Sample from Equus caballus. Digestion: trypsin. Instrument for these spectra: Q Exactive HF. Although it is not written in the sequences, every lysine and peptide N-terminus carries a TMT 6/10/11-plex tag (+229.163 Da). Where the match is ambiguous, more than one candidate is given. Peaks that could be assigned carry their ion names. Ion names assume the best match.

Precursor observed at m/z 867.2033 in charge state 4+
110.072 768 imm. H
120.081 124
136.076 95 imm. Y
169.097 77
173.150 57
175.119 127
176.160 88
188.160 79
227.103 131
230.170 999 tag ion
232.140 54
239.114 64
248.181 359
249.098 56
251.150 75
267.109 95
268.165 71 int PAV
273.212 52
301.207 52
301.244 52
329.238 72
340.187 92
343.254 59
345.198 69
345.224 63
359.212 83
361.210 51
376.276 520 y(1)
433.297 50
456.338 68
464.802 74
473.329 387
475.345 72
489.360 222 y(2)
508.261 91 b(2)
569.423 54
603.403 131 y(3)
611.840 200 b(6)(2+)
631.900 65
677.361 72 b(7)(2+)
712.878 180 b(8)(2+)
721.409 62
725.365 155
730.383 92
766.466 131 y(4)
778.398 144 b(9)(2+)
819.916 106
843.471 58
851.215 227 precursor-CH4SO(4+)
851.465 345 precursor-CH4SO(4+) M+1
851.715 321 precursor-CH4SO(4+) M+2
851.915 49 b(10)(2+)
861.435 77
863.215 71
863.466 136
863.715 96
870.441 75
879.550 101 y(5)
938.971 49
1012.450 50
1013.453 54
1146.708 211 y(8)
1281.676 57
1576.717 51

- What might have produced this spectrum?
  YDKIEDMAMM(+15.99)THLHEPAVLYNLK
Confidence: 95%